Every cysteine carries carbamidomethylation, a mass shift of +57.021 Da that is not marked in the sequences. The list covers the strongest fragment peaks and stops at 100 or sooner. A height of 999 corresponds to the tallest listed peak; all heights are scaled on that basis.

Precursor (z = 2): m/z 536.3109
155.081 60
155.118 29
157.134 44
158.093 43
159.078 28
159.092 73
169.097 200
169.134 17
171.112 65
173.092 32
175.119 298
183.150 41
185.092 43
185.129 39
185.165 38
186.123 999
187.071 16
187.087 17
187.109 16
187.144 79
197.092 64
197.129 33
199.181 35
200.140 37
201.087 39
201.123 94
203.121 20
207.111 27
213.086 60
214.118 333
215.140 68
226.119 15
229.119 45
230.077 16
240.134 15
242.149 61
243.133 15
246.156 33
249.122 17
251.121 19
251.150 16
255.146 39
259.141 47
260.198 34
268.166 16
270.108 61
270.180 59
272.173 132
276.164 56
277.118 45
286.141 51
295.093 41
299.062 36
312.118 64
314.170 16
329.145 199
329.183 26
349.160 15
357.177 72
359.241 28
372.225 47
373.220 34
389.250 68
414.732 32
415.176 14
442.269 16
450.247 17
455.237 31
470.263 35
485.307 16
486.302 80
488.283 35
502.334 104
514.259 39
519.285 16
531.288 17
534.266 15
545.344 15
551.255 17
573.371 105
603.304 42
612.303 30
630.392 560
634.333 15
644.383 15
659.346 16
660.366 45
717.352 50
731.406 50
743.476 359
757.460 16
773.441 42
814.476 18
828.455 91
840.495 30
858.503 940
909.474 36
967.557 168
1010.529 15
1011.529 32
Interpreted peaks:
- y1, 175.119
- y2, 276.164
- y3, 389.250
- y4, 502.334
- y5, 573.371
- y6, 630.392
- y7, 743.476
- y8, 858.503
- b2, 214.118
- b3, 329.145
- y1-NH3, 158.093
- y2-NH3, 259.141
- y3-NH3, 372.225
- y4-NH3, 485.307
- y8-H2O, 840.495
- b2-NH3, 197.092
- b3-NH3, 312.118
- a2, 186.123
- internal AL-CO, 157.134
- internal LG, 171.112
- internal AL, 185.129
- internal LT-CO, 187.144
- internal LT-H2O, 197.129
- internal DL-CO, 201.123
- internal LT, 215.140
- internal DL, 229.119
- internal LGA, 242.149
- internal DLG, 286.141
- internal DLGA, 357.177
Candidate: NVDLGALLTR [very high]
PTMs: none; Formula: C46H82N14O15; Share of listed intensity explained: 66%; Cleavages seen: 8 of 9; Protein match: Xylose repressor, putative (SPO0860, Q5LV42); Location: 168-177; Neutral mass: 1070.607 Da; Residues the ladder does not order: N1-V2

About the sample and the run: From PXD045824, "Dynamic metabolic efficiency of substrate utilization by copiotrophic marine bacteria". Species in the dataset: Alteromonas macleodii and Ruegeria pomeroyi DSS-3. Experimental condition: strain: DSS-3; material: cells; medium: acetate. Protease for the digest: trypsin. Data were collected on Orbitrap Fusion.